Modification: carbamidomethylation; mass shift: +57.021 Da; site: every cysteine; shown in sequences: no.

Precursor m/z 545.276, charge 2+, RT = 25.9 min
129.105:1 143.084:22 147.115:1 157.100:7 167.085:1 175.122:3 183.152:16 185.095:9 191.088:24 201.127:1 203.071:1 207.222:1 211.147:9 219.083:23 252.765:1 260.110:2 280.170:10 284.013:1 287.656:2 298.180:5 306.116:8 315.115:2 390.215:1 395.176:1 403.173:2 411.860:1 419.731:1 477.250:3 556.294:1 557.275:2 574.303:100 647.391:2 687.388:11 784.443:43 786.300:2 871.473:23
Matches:
#1 SMSPLPSQSR, probability 0.99
Modified residues: none
Formula: C44H76N14O16S
Monoisotopic mass: 1088.5284 Da
Matched intensity: 88%
Cleavages seen: 7 of 9
Taxon: Homo sapiens
Precursor neutral mass: 1088.537 Da
Residues whose order the peaks leave open: S1-M2, Q8-S9
Peak labels:
internal SP-CO	157.100
internal SP-H2O	167.085
y1+	175.122
internal PL-CO	183.152
internal SP	185.095
a2+	191.088
internal PL	211.147
b2+	219.083
internal SPL-H2O	280.170
y5++	287.656
internal SPL	298.180
b3+	306.116
y3+	390.215
b4+	403.173
y4+	477.250
y5-H2O+	556.294
y5-NH3+	557.275
y5+	574.303
y6+	687.388
y7+	784.443
y8+	871.473

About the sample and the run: Material from Homo sapiens was analysed. How were the ions fragmented? By HCD.